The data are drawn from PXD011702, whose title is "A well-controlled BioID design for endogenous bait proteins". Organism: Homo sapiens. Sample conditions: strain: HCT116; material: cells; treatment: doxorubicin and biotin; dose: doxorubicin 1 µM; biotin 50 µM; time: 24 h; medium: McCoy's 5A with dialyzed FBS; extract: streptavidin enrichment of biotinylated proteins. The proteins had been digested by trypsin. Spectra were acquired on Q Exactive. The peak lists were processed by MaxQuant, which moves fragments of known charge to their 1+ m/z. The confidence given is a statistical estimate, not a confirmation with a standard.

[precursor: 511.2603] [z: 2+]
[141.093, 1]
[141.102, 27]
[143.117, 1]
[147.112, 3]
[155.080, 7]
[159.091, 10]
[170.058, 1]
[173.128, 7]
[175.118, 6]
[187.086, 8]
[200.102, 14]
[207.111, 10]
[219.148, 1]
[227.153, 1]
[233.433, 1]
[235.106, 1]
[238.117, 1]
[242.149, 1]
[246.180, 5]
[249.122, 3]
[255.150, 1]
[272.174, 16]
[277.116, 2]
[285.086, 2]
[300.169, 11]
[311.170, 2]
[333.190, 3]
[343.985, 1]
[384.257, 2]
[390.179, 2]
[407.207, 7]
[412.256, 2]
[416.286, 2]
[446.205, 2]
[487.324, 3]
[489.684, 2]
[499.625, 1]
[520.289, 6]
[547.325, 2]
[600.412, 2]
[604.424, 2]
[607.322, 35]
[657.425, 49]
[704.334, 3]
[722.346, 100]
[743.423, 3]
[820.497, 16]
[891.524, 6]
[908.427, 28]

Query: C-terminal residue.
Arginine, symbol R.

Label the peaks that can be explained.
mz,ion
175.118,y(1)
407.207,y(3)
520.289,y(4)
607.322,y(5)
722.346,y(6)
908.427,y(7)
300.169,b(2)
390.179,y(3)-NH3
704.334,y(6)-H2O
446.205,y(7)-NH3 2+
272.174,a(2)
159.091,imm W

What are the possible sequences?
LWDSIMTR (99%)

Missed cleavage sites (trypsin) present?
There are none.

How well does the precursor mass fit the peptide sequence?
Error in ppm: -0.2 (calculated m/z 511.2604).

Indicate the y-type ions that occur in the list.
y1, y3, y4, y5, y6 and y7.